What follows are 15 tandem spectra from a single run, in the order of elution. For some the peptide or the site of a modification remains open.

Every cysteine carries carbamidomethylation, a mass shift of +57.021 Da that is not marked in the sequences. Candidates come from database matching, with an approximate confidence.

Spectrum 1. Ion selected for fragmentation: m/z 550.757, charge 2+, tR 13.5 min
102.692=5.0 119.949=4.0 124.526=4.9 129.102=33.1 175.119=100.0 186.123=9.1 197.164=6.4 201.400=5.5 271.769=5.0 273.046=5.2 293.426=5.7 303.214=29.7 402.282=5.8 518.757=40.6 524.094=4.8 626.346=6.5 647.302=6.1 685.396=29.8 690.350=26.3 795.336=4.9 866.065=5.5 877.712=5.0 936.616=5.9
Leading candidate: unassigned

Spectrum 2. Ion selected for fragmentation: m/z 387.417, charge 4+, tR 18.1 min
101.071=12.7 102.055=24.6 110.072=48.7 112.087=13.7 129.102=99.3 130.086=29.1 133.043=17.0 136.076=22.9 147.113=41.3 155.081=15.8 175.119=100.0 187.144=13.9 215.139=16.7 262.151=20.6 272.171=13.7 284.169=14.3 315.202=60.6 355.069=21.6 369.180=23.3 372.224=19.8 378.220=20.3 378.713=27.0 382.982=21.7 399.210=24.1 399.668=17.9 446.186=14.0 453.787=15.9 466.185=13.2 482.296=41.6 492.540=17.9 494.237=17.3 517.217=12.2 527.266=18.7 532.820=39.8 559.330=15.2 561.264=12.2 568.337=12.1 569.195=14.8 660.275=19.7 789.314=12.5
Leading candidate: no peptide assigned

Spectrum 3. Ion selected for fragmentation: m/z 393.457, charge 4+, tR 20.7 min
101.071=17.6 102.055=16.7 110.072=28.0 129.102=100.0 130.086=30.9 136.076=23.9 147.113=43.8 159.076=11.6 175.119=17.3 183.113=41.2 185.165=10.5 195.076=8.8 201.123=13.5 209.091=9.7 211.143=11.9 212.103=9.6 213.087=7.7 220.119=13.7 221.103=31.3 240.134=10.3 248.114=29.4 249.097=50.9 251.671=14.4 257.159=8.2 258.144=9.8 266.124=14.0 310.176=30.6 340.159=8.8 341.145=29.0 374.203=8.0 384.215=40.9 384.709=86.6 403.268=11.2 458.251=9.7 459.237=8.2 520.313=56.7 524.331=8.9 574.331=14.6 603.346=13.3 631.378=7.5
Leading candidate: none found

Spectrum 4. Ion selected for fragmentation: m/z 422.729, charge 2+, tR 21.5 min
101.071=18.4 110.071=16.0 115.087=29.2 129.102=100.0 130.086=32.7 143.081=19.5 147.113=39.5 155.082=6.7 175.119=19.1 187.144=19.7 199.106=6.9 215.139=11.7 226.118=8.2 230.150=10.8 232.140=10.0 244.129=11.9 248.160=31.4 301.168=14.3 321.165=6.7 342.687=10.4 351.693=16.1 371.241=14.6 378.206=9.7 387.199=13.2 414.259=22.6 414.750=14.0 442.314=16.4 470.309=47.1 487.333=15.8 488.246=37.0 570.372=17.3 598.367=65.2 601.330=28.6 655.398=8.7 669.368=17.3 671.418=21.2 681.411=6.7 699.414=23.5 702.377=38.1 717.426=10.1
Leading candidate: KPENQTK
Certainty: doubtful
Other possibilities: AALDELGR, doubtful
Fragment annotation (best match): 129.102 y1-H2O, 147.113 y1, 130.086 y1-NH3, 248.160 y2, 101.071 immonium Q, 230.150 y2-H2O, 226.118 b4-H2O(2+)

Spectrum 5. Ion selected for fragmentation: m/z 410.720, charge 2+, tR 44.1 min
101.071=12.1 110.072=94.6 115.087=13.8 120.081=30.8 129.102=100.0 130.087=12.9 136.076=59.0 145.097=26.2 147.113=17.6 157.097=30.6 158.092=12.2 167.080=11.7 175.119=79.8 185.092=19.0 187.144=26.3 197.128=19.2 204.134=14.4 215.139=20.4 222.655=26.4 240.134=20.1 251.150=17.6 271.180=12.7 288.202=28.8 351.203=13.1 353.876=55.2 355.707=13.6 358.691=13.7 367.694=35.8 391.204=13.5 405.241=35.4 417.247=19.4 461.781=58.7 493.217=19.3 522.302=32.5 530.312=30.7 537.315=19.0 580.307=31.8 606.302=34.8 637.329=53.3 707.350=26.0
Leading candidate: ITLTCGR
Certainty: leaning
Fragment annotation: 175.119 y1, 606.302 y5, 187.144 a2, 707.350 y6, 215.139 b2, 493.217 y4, 197.128 b2-H2O, 158.092 y1-NH3

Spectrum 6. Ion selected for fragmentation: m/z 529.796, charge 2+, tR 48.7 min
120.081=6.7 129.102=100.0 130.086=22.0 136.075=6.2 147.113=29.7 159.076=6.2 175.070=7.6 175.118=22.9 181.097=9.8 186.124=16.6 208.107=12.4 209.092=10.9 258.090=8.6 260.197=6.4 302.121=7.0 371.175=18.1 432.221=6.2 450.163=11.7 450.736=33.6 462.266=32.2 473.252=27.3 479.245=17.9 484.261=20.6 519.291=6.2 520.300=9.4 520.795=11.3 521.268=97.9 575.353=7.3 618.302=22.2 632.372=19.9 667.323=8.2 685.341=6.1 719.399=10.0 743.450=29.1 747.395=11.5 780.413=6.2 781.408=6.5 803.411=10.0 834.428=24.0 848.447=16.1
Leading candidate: LPTLDDRTK
Certainty: fairly confident
PTMs: none
Bonds covered: 5 of 8
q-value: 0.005
Fragment annotation: 129.102 y1-H2O, 147.113 y1, 473.252 y8(2+), 130.086 y1-NH3, 848.447 y7, 747.395 y6, 520.795 parent-H2O(2+), 519.291 y4
Likely also present: QPDSGISSIR [z=2] - 175.118 y1, 462.266 y4, 575.353 y5, 632.372 y6, 719.399 y7, 834.428 y8

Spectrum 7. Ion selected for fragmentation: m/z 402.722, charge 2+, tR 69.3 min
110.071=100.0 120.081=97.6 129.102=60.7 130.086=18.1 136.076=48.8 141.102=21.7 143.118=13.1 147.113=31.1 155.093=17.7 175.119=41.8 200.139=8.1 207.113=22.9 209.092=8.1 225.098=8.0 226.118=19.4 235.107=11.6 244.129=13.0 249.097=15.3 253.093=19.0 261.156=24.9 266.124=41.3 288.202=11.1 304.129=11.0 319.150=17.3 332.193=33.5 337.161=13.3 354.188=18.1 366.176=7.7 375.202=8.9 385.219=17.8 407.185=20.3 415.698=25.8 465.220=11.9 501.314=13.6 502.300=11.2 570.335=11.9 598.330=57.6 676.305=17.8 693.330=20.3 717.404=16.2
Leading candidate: unassigned
Several fragments fit a peptide of similar m/z: HQAQIDHYLGLANK [z=4] - 147.113 y1, 261.156 y2, 266.124 b2, 332.193 y3, 337.161 b3, 465.220 b4, 502.300 y5, 693.330 b6

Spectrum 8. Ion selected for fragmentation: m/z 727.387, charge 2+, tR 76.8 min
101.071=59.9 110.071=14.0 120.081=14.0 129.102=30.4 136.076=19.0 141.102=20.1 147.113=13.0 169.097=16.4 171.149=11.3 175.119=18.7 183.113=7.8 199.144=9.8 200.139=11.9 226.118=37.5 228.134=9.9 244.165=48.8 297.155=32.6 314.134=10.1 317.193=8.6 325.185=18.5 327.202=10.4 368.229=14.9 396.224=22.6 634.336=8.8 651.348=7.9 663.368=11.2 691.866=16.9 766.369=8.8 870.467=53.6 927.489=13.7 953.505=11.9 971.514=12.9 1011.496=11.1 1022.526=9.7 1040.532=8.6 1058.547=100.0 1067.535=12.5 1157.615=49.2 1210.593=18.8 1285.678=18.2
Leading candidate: no peptide assigned

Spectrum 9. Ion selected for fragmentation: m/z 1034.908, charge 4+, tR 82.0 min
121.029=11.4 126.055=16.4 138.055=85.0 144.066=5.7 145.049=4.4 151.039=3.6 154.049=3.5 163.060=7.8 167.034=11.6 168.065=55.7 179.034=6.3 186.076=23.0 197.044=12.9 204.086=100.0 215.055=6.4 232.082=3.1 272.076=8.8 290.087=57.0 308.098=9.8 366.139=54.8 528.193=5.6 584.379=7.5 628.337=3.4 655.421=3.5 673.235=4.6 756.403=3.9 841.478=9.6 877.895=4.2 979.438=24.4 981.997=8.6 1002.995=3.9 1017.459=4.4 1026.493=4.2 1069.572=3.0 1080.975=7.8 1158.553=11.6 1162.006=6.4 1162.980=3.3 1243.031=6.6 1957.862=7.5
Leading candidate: none found

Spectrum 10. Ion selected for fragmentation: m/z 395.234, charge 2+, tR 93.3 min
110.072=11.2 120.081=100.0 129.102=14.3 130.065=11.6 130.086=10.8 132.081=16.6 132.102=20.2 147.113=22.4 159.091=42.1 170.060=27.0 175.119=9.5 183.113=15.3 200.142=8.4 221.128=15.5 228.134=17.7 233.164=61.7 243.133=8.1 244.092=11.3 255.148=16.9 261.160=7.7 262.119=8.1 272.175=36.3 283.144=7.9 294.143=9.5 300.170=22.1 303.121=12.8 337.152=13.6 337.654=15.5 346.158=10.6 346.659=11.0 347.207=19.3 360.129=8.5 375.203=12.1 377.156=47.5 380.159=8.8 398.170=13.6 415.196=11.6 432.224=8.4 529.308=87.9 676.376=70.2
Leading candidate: unidentified

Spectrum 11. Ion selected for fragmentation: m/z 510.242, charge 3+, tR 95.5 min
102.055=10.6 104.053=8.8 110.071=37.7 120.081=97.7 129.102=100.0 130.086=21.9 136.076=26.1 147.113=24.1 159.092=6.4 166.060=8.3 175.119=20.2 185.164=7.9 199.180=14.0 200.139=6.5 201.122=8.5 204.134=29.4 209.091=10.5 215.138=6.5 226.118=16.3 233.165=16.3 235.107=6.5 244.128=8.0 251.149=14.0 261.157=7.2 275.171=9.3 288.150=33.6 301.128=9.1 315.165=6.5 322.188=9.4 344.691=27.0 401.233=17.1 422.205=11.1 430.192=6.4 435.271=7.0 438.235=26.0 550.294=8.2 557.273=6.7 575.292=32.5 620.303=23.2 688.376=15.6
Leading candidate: unknown

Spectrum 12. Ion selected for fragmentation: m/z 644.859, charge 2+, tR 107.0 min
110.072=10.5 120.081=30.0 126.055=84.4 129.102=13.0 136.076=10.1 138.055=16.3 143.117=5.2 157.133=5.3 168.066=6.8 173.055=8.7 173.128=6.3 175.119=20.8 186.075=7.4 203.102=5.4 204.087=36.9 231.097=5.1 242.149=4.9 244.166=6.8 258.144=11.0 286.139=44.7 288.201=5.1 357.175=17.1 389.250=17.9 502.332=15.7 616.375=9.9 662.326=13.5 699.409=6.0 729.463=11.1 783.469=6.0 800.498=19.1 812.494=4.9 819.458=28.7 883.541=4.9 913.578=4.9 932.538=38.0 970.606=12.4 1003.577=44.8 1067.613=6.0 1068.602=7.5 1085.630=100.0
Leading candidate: GDLTTAIDQVKK
Certainty: doubtful
Fragment annotation: 1003.577 y9, 286.139 b3, 502.332 y4, 129.102 y1-H2O, 258.144 a3, 173.055 b2, 783.469 y7-H2O

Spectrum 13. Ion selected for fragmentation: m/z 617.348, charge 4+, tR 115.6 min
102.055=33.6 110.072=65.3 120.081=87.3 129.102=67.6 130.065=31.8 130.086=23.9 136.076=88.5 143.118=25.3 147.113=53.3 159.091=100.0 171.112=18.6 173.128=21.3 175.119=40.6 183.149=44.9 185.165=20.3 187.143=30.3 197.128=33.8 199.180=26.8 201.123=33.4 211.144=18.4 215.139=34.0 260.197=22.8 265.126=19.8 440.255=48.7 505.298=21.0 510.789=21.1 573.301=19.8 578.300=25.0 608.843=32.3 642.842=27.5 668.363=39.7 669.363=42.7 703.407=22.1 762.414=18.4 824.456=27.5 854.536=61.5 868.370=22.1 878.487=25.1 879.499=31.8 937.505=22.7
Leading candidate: no confident match

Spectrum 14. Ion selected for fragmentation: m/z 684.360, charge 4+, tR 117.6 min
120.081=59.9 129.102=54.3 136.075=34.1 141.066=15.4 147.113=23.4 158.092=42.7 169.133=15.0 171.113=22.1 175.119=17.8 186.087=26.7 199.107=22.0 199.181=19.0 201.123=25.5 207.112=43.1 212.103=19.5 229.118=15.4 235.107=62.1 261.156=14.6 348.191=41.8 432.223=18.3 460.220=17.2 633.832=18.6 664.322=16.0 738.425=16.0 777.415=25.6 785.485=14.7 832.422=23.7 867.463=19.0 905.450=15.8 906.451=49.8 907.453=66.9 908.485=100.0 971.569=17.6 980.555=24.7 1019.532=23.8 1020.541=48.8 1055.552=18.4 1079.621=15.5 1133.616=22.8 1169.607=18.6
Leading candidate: no confident match

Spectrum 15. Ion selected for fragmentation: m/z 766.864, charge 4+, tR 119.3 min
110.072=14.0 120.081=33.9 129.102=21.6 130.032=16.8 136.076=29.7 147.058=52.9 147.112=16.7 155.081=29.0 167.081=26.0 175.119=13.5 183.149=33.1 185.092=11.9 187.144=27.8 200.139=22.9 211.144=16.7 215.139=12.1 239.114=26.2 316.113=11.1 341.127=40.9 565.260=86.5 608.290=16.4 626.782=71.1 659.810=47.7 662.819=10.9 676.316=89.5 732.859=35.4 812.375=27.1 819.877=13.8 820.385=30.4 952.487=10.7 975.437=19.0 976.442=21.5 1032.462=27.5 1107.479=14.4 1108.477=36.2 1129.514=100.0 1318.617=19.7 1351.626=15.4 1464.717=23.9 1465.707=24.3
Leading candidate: unassigned

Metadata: Taxon: Mus musculus. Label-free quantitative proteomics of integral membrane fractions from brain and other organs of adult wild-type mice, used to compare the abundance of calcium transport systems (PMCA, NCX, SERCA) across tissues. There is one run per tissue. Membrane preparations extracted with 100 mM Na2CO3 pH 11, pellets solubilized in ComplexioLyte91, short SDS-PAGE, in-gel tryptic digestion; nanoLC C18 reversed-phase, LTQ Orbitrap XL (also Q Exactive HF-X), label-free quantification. Conditions of this sample: genotype: wild type; material: lung; extract: integral membrane fraction (carbonate-extracted); time: adult. Digestion of the proteins employed trypsin.